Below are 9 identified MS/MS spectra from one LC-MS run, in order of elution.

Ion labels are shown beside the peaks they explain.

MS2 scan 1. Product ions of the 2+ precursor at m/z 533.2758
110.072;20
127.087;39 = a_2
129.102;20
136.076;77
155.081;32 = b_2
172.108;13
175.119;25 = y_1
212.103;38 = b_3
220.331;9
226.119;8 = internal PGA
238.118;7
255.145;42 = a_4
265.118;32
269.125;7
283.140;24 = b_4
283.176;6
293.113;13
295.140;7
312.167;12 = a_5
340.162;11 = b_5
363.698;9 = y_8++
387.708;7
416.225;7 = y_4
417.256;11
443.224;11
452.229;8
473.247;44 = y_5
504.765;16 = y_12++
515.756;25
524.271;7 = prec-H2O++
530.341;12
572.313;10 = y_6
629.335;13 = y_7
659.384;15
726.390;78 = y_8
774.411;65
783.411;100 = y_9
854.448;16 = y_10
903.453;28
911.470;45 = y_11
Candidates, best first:
1. GPGAGPGVGGPSR (99%)
PTMs: none
Precursor mass error: +0.7 ppm
Species: Homo sapiens

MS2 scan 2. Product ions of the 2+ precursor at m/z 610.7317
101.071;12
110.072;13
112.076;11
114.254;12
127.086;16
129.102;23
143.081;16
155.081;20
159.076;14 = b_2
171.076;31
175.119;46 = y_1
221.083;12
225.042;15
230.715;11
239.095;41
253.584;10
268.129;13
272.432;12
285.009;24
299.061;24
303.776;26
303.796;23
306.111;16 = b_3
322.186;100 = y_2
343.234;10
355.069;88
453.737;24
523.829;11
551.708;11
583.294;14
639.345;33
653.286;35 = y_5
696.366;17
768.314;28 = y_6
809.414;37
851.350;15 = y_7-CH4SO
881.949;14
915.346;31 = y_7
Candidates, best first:
1. TGM[Oxidation]M[Oxidation]DTDDFR (99%)
PTMs: oxidation on M3 and oxidation on M4
Precursor mass error: +0.3 ppm

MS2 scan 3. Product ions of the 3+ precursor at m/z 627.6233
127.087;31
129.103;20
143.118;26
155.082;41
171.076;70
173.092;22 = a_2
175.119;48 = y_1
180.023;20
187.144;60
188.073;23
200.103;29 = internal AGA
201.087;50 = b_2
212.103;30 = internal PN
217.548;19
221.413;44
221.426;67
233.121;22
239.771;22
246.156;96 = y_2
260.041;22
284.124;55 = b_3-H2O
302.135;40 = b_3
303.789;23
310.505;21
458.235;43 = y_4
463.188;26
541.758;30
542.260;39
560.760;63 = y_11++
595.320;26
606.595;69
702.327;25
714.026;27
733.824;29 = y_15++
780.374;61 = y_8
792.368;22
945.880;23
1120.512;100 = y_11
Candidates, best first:
1. AETLAGAM[Oxidation]PNEAGGHPDAR (90%)
PTMs: oxidation on M8
Precursor mass error: -0.1 ppm
Species: Homo sapiens

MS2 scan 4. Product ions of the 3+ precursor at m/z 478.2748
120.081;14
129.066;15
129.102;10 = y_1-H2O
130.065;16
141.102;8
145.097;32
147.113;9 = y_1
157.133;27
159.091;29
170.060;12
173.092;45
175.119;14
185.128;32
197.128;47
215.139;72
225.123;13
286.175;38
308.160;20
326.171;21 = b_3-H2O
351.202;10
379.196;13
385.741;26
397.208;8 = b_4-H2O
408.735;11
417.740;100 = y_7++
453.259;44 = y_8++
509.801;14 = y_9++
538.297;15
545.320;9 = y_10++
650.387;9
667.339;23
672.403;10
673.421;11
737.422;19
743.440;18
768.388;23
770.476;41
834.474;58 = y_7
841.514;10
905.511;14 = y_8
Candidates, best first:
1. TELALAKNYPGKK (85%)
PTMs: none
Precursor mass error: -4.2 ppm
Species: Homo sapiens

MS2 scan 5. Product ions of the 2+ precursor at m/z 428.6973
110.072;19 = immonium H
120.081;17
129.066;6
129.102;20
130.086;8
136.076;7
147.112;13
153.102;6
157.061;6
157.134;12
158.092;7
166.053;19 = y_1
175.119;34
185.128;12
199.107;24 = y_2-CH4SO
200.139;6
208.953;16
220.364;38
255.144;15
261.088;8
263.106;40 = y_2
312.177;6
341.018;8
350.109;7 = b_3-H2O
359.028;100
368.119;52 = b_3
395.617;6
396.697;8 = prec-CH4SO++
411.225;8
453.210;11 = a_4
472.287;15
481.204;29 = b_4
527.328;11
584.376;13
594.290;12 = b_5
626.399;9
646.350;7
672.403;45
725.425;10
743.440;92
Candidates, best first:
1. DDHLLPM[Oxidation] (95%)
PTMs: oxidation on M7
Precursor mass error: +0.5 ppm
Species: Homo sapiens

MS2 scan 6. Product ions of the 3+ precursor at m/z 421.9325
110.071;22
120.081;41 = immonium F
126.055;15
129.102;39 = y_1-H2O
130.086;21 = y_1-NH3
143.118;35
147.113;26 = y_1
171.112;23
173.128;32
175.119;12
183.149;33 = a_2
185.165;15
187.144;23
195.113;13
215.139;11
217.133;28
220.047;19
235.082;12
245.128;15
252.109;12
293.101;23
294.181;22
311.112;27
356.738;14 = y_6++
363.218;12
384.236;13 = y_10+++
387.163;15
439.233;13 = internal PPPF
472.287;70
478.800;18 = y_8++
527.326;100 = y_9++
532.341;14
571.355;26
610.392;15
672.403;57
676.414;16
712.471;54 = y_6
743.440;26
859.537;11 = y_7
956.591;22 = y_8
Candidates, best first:
1. LPPPFPLKQVK (99%)
PTMs: none
Precursor mass error: +0.5 ppm

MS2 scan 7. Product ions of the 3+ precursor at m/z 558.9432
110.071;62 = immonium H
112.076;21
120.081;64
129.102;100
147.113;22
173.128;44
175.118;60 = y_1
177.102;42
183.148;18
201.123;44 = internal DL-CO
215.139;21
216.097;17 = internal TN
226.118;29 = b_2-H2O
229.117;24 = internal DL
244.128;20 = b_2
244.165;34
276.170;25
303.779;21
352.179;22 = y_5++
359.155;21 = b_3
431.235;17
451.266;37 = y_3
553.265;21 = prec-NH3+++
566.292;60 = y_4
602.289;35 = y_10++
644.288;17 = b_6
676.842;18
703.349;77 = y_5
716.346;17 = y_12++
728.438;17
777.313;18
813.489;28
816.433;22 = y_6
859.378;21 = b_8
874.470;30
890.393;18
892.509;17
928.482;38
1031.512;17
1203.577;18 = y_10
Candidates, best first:
1. KDDLGDTNLHDYLR (99%)
PTMs: none
Precursor mass error: +4.1 ppm
Species: Homo sapiens

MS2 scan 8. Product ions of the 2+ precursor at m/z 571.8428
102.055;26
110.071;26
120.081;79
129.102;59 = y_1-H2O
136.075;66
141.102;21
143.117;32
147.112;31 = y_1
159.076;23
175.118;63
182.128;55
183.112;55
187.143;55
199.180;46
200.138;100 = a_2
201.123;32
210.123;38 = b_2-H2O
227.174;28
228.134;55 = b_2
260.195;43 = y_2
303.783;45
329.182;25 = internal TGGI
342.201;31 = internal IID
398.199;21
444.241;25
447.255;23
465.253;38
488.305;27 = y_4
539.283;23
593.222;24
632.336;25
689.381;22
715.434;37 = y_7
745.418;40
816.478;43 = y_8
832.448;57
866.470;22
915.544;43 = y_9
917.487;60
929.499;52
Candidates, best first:
1. QVVTGGIIDLK (99%)
PTMs: none
Precursor mass error: +0.3 ppm
Species: Homo sapiens

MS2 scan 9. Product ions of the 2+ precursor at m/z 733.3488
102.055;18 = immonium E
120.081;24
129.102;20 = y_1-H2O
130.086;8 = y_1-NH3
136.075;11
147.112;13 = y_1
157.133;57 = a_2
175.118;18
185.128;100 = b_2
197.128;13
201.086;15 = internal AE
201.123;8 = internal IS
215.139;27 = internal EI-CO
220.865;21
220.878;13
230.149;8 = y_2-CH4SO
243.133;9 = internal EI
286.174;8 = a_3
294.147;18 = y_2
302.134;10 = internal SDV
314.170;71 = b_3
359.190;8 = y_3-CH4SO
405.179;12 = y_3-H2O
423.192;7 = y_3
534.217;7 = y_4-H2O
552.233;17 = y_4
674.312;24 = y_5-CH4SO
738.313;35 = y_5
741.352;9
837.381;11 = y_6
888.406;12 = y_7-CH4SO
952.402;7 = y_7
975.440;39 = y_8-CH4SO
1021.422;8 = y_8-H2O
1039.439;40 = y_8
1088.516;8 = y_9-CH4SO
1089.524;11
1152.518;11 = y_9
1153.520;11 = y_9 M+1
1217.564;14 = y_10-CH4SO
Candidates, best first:
1. LAEISDVWEEM[Oxidation]K (99%)
PTMs: oxidation on M11
Precursor mass error: +1.6 ppm
Species: Homo sapiens

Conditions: Sample: Homo sapiens. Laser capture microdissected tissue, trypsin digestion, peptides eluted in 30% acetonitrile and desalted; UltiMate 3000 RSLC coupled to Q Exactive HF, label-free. Recorded for this sample: material: lung tissue, laser capture microdissected; clinical group: idiopathic pulmonary fibrosis. Enzyme used for proteolysis: trypsin. Acquired on Q Exactive HF with HCD.